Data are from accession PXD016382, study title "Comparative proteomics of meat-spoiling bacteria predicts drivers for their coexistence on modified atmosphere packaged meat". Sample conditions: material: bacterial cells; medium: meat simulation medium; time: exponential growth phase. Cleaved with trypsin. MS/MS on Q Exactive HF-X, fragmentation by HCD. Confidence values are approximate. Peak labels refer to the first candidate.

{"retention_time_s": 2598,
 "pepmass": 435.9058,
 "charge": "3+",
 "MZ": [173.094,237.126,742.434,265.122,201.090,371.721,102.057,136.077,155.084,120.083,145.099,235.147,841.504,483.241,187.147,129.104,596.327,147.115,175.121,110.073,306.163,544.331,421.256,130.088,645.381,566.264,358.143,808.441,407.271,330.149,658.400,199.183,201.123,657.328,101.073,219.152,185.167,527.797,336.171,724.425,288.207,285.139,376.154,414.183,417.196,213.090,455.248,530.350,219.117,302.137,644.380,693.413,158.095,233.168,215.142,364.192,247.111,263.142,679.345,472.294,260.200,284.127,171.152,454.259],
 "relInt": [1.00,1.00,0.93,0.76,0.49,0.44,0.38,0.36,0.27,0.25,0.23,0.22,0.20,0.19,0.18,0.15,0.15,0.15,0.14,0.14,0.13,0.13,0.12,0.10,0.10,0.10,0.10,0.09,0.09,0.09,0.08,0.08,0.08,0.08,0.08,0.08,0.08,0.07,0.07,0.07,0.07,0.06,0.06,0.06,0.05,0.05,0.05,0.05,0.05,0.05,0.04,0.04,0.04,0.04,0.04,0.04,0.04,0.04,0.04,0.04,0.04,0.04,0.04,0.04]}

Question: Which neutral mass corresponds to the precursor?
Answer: 1304.696 Da, the result of (m/z minus 1.00728) times 3.

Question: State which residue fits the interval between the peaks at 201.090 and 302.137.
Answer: It works out to 101.047, which fits threonine (T) (residue mass 101.048).

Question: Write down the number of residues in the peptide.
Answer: 11 residues long.

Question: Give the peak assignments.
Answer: 147.12 (y1), 260.20 (y2), 407.27 (y3), 544.33 (y4), 645.38 (y5), 742.43 (y6), 371.72 (y6(2+)), 841.50 (y7), 421.26 (y7(2+)), 201.09 (b2), 302.14 (b3), 129.10 (y1-18), 130.09 (y1-17), 724.43 (y6-18), 284.13 (b3-18), 173.09 (a2), 235.15 (internal-YV-28), 237.13 (internal-TY-28), 247.11 (internal-TY-18), 263.14 (internal-YV), 265.12 (internal-TY), 285.14 (internal-HF), 336.17 (internal-PTH), 364.19 (internal-TYV), 483.24 (internal-PTHF), 596.33 (internal-PTHFL), 102.06 (imm E), 110.07 (imm H), 120.08 (imm F), 136.08 (imm Y)

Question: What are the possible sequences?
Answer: {"AETYVPTHFLK": 0.99}

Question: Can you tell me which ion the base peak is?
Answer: The peak at m/z 173.094 is a2: the first 2 residues (AE), charge 1+, minus CO.

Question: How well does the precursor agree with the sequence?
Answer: +14.6 ppm, based on a calculated m/z of 435.8994.

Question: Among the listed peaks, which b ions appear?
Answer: b2 and b3.

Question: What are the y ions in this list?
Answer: y1, y2, y3, y4, y5, y6 and y7.